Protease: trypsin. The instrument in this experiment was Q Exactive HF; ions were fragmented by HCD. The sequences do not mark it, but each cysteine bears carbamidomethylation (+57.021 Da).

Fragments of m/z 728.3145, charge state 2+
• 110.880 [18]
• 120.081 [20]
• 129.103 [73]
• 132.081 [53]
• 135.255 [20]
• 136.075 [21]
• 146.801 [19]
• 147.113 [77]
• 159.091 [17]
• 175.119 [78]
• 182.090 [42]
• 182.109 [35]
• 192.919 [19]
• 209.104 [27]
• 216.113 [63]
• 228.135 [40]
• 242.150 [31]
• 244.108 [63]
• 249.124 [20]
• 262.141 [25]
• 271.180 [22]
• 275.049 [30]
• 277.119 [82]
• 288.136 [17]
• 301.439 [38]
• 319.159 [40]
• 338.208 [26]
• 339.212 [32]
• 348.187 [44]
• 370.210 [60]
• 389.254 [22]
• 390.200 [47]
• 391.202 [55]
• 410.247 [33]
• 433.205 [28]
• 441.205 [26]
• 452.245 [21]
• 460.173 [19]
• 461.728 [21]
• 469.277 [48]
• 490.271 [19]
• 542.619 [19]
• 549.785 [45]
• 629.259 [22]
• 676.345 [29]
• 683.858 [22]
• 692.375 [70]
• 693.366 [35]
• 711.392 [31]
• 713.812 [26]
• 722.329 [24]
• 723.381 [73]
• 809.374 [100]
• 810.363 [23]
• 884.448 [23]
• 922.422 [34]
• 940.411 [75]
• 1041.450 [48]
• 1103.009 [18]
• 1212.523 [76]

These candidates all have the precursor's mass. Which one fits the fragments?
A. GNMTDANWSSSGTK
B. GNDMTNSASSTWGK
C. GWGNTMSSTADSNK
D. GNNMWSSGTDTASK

Option C.

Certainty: 99%
Interpreted peaks: {"129.103": "y1-H2O", "147.113": "y1", "159.091": "W immonium", "216.113": "a2", "244.108": "b2", "348.187": "y3", "629.259": "b6-H2O", "722.329": "y7", "809.374": "y8", "940.411": "y9", "1041.450": "y10", "1212.523": "y12"}